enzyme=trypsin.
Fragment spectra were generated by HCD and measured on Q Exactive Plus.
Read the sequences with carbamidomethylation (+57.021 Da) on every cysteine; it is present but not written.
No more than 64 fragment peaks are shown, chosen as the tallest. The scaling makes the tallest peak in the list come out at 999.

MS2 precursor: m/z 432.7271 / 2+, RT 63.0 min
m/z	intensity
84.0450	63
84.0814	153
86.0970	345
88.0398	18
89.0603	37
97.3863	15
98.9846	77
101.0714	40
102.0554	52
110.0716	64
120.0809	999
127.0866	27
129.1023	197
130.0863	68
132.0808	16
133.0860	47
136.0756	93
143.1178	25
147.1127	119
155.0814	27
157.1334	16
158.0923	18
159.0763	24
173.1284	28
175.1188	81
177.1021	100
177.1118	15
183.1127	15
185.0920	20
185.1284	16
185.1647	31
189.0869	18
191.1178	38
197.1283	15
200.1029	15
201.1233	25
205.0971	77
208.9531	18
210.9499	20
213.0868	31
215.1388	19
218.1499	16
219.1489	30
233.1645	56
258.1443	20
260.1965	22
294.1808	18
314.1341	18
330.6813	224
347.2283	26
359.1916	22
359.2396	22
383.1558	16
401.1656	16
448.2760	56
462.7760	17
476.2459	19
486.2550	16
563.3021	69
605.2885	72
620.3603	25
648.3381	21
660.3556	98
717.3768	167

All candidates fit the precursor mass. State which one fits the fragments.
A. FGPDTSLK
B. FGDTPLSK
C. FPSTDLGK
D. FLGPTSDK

A, which is FGPDTSLK. For the b and y ions, the match counts are 10 for A, 7 for B, 3 for C and 3 for D.

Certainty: 99%
Explained peaks:
| m/z | ion |
|---|---|
| 84.0814 | imm. K-NH3 |
| 86.0970 | imm. L/I |
| 88.0398 | imm. D |
| 120.0809 | imm. F |
| 127.0866 | GP-CO internal |
| 129.1023 | y1-H2O |
| 130.0863 | y1-NH3 |
| 147.1127 | y1 |
| 155.0814 | GP internal |
| 173.1284 | SL-CO internal |
| 177.1021 | a2 |
| 183.1127 | SL-H2O internal |
| 185.0920 | PD-CO internal |
| 189.0869 | TS internal |
| 201.1233 | SL internal |
| 205.0971 | b2 |
| 213.0868 | PD internal |
| 260.1965 | y2 |
| 314.1341 | PDT internal |
| 330.6813 | y6^2 |
| 347.2283 | y3 |
| 359.1916 | y7^2 |
| 401.1656 | PDTS internal |
| 448.2760 | y4 |
| 563.3021 | y5 |
| 660.3556 | y6 |
| 717.3768 | y7 |